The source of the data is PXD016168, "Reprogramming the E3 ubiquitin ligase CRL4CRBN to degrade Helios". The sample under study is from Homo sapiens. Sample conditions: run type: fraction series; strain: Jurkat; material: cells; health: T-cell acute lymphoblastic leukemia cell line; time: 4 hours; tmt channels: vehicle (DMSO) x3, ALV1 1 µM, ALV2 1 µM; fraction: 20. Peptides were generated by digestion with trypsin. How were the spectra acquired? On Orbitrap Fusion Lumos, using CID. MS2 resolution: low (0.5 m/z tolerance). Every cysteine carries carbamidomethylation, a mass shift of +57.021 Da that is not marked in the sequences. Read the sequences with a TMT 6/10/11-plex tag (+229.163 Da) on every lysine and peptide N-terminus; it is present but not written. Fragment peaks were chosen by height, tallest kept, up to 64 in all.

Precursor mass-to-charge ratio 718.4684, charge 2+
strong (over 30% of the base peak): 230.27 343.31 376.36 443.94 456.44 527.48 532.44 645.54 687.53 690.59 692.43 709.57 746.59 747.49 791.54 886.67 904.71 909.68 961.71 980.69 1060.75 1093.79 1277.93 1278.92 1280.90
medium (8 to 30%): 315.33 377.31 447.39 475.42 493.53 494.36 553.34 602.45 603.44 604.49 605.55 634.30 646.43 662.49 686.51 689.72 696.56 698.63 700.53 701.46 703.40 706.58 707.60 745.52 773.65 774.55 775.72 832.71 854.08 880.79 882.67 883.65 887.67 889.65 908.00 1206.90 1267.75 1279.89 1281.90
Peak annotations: 376.36 y1+ +K, 475.42 y2+ +V, 532.44 y3+ +G, 645.54 y4+ +L, 746.59 y5+ +T, 909.68 y6+ +Y, 980.69 y7+ +A, 1093.79 y8+ +L, 343.31 b1+ +L, 456.44 b2+ +L, 527.48 b3+ +A, 690.59 b4+ +Y, 791.54 b5+ +T, 904.71 b6+ +L, 961.71 b7+ +G, 1060.75 b8+ +V, 773.65 b5-H2O+, 886.67 b6-H2O+, 315.33 a1+, 662.49 a4+, 709.57 precursor-H2O++, 377.31 y1+ iso1, 646.43 y4+ iso1, 747.49 y5+ iso1, 887.67 b6-H2O+ iso1
Candidate sequences:
  LLAYTLGVK	0.99
Modified residues: only the fixed ones
Calculated monoisotopic mass: 1434.9216 Da
Explained intensity: 65%
Cleavages seen: 8 of 8
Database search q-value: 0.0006
Residues the ladder does not order: none